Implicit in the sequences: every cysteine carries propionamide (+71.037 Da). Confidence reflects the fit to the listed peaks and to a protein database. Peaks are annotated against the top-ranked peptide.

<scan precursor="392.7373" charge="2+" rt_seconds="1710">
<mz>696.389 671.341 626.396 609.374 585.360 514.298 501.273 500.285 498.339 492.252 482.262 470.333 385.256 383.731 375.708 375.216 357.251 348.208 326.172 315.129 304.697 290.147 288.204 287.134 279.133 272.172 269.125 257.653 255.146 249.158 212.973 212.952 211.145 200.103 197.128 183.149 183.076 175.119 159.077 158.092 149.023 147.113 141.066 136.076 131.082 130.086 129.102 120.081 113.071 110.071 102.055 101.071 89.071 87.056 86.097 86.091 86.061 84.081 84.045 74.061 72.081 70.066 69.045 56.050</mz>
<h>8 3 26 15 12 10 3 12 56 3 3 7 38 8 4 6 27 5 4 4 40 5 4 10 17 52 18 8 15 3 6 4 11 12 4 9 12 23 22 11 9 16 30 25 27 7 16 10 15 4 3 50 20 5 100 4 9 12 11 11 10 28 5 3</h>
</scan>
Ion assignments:
175.119	y1
272.172	y2
385.256	y3
498.339	y4
626.396	y5
159.077	b2
287.134	b3
158.092	y1-NH3
255.146	y2-NH3
609.374	y5-NH3
141.066	b2-H2O
269.125	b3-H2O
131.082	a2
383.731	precursor-H2O(2+)
183.149	internal-LP-CO
211.145	internal-LP
70.066	Imm-P
74.061	Imm-T
84.045	Imm-Q-NH3
86.097	Imm-L/I
101.071	Imm-Q
Proposed sequence: GTQLLPR
Match probability: 0.99
Elemental formula: C34H61N11O10
Precursor mass error: -0.3 ppm
Protein: Peroxisomal bifunctional enzyme (EHHADH, A0AAA9SND8)
Location: 135-141
Species: Bos taurus
Residues the ladder does not order: G1-T2

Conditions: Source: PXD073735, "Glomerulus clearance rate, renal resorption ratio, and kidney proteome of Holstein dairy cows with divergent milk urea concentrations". organism=Bos taurus. The sample: strain: German Holstein; material: kidney cortex and medulla; medium: total mixed ration, 15% crude protein. The protease used was trypsin. The peptides were measured on Q Exactive HF.